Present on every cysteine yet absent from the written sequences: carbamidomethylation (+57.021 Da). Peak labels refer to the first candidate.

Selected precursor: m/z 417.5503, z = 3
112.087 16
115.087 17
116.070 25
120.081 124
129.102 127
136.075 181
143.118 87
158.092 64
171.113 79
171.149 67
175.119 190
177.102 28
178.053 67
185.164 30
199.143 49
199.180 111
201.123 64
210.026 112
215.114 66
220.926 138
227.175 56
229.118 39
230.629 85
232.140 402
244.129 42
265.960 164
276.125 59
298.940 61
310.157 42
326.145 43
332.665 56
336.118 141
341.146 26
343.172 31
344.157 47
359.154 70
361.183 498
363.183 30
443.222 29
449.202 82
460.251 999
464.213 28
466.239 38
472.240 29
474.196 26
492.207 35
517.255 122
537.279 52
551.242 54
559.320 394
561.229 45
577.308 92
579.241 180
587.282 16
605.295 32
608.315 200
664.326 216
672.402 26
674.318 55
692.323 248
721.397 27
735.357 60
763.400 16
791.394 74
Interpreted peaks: 112.087: imm. R-NH3; 136.075: imm. Y; 158.092: y1-NH3; 171.149: VV-CO internal; 175.119: y1; 199.143: VV internal; 201.123: VE-CO internal; 215.114: y2-NH3; 229.118: VE internal; 230.629: y4(2+); 232.140: y2; 244.129: b2; 336.118: DGY internal; 341.146: b3-H2O; 343.172: y3-H2O; 344.157: y3-NH3; 359.154: b3; 361.183: y3; 443.222: y4-NH3; 449.202: DGYL internal; 460.251: y4; 464.213: KDGY internal; 551.242: a5; 559.320: y5; 561.229: b5-H2O; 579.241: b5; 664.326: a6; 672.402: y6; 674.318: b6-H2O; 692.323: b6; 763.400: a7; 791.394: b7
Peptide matches:
- DKDGYLVVEGR | very strong, 99%
Modified residues: none | Monoisotopic mass: 1249.6303 Da | Intensity explained: 67% | Protein: Pyochelin synthase PchD (pchD, Q9HWG3) | Residues: 428-438 | Taxon: Pseudomonas aeruginosa | Neutral mass: 1249.629 Da | Order not fixed by the main ion series: D1-K2, G4-Y5

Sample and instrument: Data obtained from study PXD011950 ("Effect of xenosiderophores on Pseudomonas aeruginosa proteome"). The biological source of the sample is Pseudomonas aeruginosa PAO1. Conditions of this sample: strain: PAO1; material: cell lysate; medium: iron-starvation medium. The proteins were cleaved with trypsin. The instrument used was Q Exactive.